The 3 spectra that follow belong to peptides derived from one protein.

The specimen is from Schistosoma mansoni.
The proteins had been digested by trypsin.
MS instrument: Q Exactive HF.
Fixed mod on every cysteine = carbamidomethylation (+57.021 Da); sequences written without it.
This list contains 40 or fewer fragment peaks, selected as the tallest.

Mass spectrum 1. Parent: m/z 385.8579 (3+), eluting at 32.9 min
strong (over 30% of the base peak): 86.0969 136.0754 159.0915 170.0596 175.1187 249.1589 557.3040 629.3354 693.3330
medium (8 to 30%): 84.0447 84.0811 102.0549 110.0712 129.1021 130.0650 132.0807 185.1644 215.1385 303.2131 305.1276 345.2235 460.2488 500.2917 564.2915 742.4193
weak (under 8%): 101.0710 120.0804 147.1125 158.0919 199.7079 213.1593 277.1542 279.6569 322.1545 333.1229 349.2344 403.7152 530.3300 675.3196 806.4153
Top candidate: WYLENM[Oxidation]KR (secure, 99%)
Peaks accounted for: y1 = 175.1187; y2 = 303.2131; y4 = 564.2915; y5 = 693.3330; y6 = 806.4153; y6++ = 403.7152; y1-NH3 = 158.0919; y4-CH4SO = 500.2917; y5-CH4SO = 629.3354; y5-H2O = 675.3196; y6-CH4SO = 742.4193; a2 = 322.1545; int. YL-CO = 249.1589; int. YL = 277.1542; imm(E-H2O) = 84.0447; imm(K-NH3) = 84.0811; imm(L/I) = 86.0969; imm(E) = 102.0549; imm(Y) = 136.0754; imm(W) = 159.0915

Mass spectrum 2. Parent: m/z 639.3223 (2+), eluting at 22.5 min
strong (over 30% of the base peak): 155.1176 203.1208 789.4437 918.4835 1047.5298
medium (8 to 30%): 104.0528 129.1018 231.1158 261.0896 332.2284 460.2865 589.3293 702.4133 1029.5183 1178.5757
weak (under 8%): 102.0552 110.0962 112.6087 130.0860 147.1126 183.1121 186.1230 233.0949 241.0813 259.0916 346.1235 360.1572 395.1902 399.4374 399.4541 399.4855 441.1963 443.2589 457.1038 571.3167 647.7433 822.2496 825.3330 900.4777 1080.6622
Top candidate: VMEESIEQGKK (secure, 99%)
Peaks accounted for: y1 = 147.1126; y3 = 332.2284; y4 = 460.2865; y5 = 589.3293; y6 = 702.4133; y7 = 789.4437; y8 = 918.4835; y9 = 1047.5298; y10 = 1178.5757; b2 = 231.1158; b3 = 360.1572; y1-H2O = 129.1018; y1-NH3 = 130.0860; y4-NH3 = 443.2589; y5-H2O = 571.3167; y8-H2O = 900.4777; y9-H2O = 1029.5183; a2 = 203.1208; int. GK = 186.1230; int. ME-CO = 233.0949; int. EE-H2O = 241.0813; int. EE = 259.0916; int. ME = 261.0896; int. EES = 346.1235; imm(E) = 102.0552; imm(M) = 104.0528

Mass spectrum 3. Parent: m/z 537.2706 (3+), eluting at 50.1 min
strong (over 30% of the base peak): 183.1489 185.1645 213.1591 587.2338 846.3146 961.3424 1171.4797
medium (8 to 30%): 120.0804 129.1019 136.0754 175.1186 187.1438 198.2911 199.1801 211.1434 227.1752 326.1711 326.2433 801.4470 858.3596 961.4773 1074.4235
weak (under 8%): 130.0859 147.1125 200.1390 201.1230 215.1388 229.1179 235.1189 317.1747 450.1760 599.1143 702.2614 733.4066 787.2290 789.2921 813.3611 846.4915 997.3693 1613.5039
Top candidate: VILIPIDGSDHCDR (secure, 99%)
Peaks accounted for: y1 = 175.1186; y3 = 450.1760; y4 = 587.2338; y5 = 702.2614; y6 = 789.2921; y7 = 846.3146; y8 = 961.3424; y9 = 1074.4235; y10 = 1171.4797; b2 = 213.1591; b3 = 326.2433; a2 = 185.1645; int. IP-CO = 183.1489; int. IL-CO = 199.1801; int. ID-CO = 201.1230; int. IP = 211.1434; int. IL = 227.1752; int. ID = 229.1179; int. PID = 326.1711

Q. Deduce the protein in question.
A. Putative universal stress protein (G4VIW9).

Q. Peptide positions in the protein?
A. VILIPIDGSDHCDR (10-23), WYLENMKR (27-34), VMEESIEQGKK (69-79).

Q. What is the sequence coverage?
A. The covered part amounts to 33 of 160 residues (21%).